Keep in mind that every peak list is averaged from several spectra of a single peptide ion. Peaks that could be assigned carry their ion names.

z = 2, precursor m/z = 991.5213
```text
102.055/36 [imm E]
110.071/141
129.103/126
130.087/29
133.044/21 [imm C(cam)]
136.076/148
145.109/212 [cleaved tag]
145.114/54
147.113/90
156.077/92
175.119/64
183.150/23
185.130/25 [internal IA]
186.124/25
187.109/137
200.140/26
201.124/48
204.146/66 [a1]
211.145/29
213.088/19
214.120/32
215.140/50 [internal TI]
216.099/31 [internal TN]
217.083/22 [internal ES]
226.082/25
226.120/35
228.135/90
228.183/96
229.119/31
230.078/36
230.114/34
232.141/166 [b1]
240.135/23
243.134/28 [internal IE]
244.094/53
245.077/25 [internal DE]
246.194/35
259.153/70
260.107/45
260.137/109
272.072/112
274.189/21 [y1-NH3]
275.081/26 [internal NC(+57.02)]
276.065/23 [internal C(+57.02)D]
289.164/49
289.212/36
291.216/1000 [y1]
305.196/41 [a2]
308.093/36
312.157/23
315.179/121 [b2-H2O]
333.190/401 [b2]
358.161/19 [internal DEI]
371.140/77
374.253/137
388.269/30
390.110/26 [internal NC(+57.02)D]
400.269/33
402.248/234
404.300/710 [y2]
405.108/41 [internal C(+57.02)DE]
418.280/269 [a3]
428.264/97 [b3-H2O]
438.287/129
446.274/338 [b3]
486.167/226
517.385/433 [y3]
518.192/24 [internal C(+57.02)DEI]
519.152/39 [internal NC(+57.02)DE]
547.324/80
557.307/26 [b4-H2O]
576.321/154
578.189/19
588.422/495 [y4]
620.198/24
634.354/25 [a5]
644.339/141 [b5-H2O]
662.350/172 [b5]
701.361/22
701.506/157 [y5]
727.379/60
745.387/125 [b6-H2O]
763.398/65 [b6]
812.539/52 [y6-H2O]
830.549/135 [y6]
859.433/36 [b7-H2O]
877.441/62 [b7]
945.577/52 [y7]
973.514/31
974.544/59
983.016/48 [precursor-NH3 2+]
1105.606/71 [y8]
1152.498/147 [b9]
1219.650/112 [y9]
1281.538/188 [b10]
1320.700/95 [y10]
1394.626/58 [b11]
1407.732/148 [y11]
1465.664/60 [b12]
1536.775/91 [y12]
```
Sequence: (+144.10)-STIESTNC(+57.02)DEIALLK(+144.10)
ID confidence: 0.99
Runners-up: nothing close
Molecular formula: C78[13C]6H144N20[15N]2O30S; Theoretical neutral mass: 1981.0281 Da; Backbone bonds with an ion: 14 of 14; Residues the ladder does not order: none

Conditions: Sample origin: Plasmodium falciparum. The data were collected using HCD fragmentation.